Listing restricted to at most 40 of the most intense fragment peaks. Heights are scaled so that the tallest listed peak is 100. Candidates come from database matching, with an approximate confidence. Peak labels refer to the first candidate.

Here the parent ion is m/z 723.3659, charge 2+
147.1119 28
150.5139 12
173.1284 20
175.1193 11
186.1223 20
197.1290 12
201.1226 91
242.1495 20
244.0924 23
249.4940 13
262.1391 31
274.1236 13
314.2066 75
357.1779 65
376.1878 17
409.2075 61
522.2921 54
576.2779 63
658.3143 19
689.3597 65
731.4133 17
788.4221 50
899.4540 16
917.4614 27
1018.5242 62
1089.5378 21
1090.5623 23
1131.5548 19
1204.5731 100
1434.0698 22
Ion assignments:
147.1119: y1+ +K
576.2779: y6+
689.3597: y7+ +I
788.4221: y8+ +V
917.4614: y9+ +E
1018.5242: y10+ +T
1089.5378: y11+ +A
1204.5731: y12+ +D
242.1495: b2+ +IQ
357.1779: b3+ +D
658.3143: b6+ +ATE
899.4540: y9-H2O+
244.0924: internal QD
Shortlist:
1. IQDATEVINGGSNK (99%)
Modifications: none
Mass error: +1.0 ppm
Bond coverage: 8 of 13
Species: Bdellovibrio bacteriovorus
Order not fixed by the main ion series: I1-Q2, N9-N13

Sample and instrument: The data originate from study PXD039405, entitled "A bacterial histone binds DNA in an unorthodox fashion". Experimental condition: organism: Bdellovibrio bacteriovorus; material: cells; extract: whole cell extract; method: Q Exactive, HCD, 120 min gradient. The proteins had been digested by trypsin. Acquired with HCD fragmentation.